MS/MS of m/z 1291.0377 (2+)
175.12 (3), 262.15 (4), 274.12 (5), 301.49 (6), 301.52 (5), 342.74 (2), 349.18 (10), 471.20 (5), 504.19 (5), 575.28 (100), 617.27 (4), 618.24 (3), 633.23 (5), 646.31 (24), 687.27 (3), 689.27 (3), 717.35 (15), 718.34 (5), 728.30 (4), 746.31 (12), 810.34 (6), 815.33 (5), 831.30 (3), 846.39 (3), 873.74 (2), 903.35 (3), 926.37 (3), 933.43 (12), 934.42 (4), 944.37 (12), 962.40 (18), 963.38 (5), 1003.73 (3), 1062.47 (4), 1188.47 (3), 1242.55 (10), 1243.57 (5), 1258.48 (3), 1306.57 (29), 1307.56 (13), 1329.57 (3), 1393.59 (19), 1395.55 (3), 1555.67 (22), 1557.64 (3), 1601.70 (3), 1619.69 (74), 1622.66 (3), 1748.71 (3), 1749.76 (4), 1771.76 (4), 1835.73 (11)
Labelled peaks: y1 175.12, y2 262.15, b2 274.12, y3 349.18, b5-H2O 471.20, y5 575.28, b7 617.27, y6 646.31, y7 717.35, b8-H2O 728.30, b8 746.31, y15^2+ 810.34, b9-H2O 815.33, y8 846.39, y9 933.43, b10-H2O 944.37, b10 962.40, y10 1062.47, b12 1188.47, y12 1306.57, y13 1393.59, y15-H2O 1601.70, y15 1619.69, y16 1748.71, y17-CH4SO 1771.76, y17 1835.73
Peptide: IC[Carbamidomethyl]AGSGAESEPESPM[Oxidation]ESEAAPESSR
Assignment confidence: 0.99
Modified residues: carbamidomethylation on C2 and oxidation on M15
Explained intensity: 75%
Protein: RNA helicase (DDX21, A0A8V0ZUQ0)
Residues: 7-31
Species: Gallus gallus

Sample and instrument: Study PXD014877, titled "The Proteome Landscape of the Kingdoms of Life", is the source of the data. The sample: organism: Gallus gallus; fraction: high-pH fraction 7. The peptides result from digestion with trypsin. Peptides were fragmented with HCD and the spectra were recorded on Q Exactive.